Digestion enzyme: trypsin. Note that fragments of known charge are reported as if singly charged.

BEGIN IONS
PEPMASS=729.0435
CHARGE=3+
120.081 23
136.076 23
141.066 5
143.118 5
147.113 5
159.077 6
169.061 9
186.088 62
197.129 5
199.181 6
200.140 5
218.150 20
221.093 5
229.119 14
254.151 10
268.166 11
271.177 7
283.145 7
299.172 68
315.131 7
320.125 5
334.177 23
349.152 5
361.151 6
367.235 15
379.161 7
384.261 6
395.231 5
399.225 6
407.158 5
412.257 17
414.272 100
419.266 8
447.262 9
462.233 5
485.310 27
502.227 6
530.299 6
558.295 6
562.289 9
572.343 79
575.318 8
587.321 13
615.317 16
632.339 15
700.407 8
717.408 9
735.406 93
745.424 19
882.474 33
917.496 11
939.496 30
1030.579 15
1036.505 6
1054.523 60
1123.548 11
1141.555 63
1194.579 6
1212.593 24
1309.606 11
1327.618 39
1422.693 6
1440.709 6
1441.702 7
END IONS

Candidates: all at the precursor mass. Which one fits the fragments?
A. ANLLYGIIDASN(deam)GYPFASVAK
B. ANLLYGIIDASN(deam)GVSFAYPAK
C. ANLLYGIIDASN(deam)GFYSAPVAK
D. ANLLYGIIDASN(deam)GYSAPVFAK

Candidate C.

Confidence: firm
Ion assignments:
mz,ion
120.081,imm(F)
136.076,imm(Y)
141.066,internal AS-H2O
147.113,y1
159.077,internal AS
169.061,b2-NH3
186.088,b2
197.129,internal PV
200.140,y2-H2O
218.150,y2
221.093,internal YG
229.119,internal ID
268.166,internal APV
271.177,a3
299.172,b3
320.125,internal N(deam)GF
334.177,internal LYG
384.261,a4
395.231,b4-NH3
399.225,internal GIID
407.158,internal SN(deam)GF
412.257,b4
414.272,y4
447.262,internal LLYG
485.310,y5
558.295,b5-NH3
572.343,y6
575.318,b5
615.317,b6-NH3
632.339,b6
735.406,y7
745.424,b7
882.474,y8
939.496,y9
1036.505,y10-H2O
1054.523,y10
1123.548,y11-H2O
1141.555,y11
1194.579,y12-H2O
1212.593,y12
1309.606,y13-H2O
1327.618,y13
1422.693,y14-H2O
1440.709,y14
1441.702,y14 isotope